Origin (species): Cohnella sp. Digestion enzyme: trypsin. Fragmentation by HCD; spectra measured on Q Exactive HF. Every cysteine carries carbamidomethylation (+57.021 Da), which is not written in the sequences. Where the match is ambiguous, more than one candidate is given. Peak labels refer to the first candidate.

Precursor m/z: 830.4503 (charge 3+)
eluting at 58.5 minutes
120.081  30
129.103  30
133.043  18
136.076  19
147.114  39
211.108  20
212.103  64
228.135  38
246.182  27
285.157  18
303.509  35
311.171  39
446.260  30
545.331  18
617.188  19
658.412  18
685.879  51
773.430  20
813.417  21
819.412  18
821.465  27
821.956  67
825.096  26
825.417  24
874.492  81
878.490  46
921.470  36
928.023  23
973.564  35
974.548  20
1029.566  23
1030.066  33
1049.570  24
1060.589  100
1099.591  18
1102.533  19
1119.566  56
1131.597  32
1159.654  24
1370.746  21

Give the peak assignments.
immonium F = 120.081; y1-H2O = 129.103; y1 = 147.114; b2-NH3 = 211.108; int PN = 212.103; b2 = 228.135; y2 = 246.182; b3 = 285.157; int PNV = 311.171; y4 = 446.260; y5 = 545.331; y6 = 658.412; y13^2 = 685.879; y7 = 773.430; y8 = 874.492; b8 = 921.470; y9 = 973.564; y19^2 = 1029.566; y19^2 13C = 1030.066; y10 = 1060.589; y21-CH4SO^2 = 1099.591; b10-NH3 = 1102.533; b10 = 1119.566; y21^2 = 1131.597; y11 = 1159.654; y13 = 1370.746

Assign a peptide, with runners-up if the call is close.
LNGM[+15.9949]SFRVPTPNVSVTDLVAEVK (90%)

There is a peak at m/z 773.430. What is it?
The identity of the m/z 773.430 peak is y7: the last 7 residues (DLVAEVK), charge 1+.

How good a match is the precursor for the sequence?
Computed m/z 830.4405, giving +11.8 ppm error.

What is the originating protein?
Glyceraldehyde-3-phosphate dehydrogenase (gap, A0ABT6TRD7, Cohnella hashimotonis), residues 227 to 249.

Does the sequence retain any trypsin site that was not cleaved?
1, on the C-terminal side of R7.